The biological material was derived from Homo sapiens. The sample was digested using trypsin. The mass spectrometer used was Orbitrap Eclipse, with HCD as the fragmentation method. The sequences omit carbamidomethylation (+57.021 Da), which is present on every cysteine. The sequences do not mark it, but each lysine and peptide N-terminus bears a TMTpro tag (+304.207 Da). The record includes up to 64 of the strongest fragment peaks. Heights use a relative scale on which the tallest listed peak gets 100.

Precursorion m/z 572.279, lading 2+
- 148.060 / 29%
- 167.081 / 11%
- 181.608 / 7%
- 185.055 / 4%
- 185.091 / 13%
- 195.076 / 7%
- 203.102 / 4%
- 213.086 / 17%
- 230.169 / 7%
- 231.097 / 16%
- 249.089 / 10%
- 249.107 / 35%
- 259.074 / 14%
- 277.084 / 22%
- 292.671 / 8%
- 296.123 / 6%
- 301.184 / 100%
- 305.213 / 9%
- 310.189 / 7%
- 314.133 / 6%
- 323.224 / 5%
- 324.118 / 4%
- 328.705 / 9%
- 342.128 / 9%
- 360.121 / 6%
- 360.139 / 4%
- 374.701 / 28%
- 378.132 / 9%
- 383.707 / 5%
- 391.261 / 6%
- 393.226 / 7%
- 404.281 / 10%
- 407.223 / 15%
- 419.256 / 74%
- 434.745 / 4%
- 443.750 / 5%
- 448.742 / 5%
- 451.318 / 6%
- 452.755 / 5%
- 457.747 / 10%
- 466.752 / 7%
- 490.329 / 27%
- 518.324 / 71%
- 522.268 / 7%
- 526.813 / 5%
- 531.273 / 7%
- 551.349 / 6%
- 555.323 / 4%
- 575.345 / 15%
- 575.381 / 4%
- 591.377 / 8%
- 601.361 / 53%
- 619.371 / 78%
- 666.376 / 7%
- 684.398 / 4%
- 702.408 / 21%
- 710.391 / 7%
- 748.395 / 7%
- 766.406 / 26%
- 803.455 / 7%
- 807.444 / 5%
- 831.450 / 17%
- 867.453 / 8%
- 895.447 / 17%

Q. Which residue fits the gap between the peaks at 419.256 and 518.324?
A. With a residue mass of 99.068, valine (V) matches the gap of 99.068.

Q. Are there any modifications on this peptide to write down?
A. Yes. Modification(s): oxidation on M4.

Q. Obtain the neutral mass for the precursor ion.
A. Neutral mass: 1142.543 Da; formula: (m/z − 1.00728) × 2.

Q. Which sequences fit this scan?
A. NVTM[Oxidation]ETE
Confidence in the match: very high, 99%

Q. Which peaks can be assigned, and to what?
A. 148.060 [y1] | 231.097 [y2-H2O] | 249.089 [int. TM[Oxidation]] | 249.107 [y2] | 259.074 [int. M[Oxidation]E-H2O] | 277.084 [int. M[Oxidation]E] | 305.213 [whole tag] | 360.121 [int. TM[Oxidation]E-H2O] | 360.139 [y3-H2O] | 378.132 [int. TM[Oxidation]E] | 391.261 [a1] | 419.256 [b1] | 490.329 [a2] | 518.324 [b2] | 591.377 [a3] | 601.361 [b3-H2O] | 619.371 [b3] | 702.408 [b4-CH4SO] | 748.395 [b4-H2O] | 766.406 [b4] | 831.450 [b5-CH4SO] | 867.453 [a5] | 895.447 [b5]

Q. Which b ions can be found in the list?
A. b1, b2, b3, b4 and b5.

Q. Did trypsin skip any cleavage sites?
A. No missed sites.

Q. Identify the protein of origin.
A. Signal recognition particle 9 kDa protein (SRP9, P49458), residues 80 to 86.

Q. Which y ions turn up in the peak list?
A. y1 and y2.